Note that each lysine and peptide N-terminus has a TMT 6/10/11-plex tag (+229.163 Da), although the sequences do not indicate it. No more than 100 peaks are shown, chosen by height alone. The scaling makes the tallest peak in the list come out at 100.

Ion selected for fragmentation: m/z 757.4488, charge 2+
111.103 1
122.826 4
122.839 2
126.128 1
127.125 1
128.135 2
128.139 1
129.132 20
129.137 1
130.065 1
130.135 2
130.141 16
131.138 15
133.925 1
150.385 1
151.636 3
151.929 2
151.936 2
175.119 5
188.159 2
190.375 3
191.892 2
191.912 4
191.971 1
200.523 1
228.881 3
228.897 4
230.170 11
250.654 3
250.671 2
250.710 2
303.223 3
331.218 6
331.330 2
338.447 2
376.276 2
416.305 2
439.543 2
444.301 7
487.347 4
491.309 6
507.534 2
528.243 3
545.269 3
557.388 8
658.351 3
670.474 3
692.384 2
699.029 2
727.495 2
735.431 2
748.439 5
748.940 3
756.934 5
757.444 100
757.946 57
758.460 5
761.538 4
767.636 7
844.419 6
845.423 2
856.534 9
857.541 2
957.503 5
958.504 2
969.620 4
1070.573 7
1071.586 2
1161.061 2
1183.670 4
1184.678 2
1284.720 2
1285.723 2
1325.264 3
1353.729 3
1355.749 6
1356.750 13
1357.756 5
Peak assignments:
y1 175.119
y5 545.269
y6 658.351
y8 844.419
y9 957.503
y10 1070.573
y11 1183.670
b1 331.218
b2 444.301
b3 557.388
b4 670.474
b5 727.495
b6 856.534
b7 969.620
y5-NH3 528.243
a1 303.223
a2 416.305
p-H2O(2+) 748.439
p(2+) 757.444
intact tag 230.170
reporter ion 126.128
reporter ion 127.125
reporter ion 128.135
reporter ion 128.139
reporter ion 129.132
reporter ion 129.137
reporter ion 130.135
reporter ion 130.141
reporter ion 131.138
p-H2O(2+) M+1 748.940
p(2+) M+1 757.946
y8 M+1 845.423
b6 M+1 857.541
y9 M+1 958.504
y10 M+1 1071.586
y11 M+1 1184.678
Leading candidate: TILLGEIPSGER, probability 0.90
Modifications: only the fixed ones; Precursor error: +7.7 ppm; Intensity explained: 72%; Cleavages seen: 8 of 11; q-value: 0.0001; Stretches of unproven order: P8-E11

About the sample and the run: organism=Lacticaseibacillus rhamnosus. The study compares the proteomes of naturally secreted extracellular vesicles (EVs) and artificially generated cell-derived vesicles (CDVs) from a water kefir isolate of Lactobacillus rhamnosus. The vesicle types were also compared in antioxidant and anti-inflammatory cell assays. Six samples were TMT 6-plex labelled and pooled into one LC-MS/MS run. The sample: strain: BS-Pro-8 (KCTC 15876BP); material: bacterial vesicles (extracellular vesicles and cell-derived vesicles, pooled); method: TMT 6-plex, nano-LC C18, Orbitrap Exploris 480; tmt channels: extracellular vesicles and cell-derived vesicles. Enzyme used for proteolysis: trypsin. The technique used to fragment the peptides was HCD.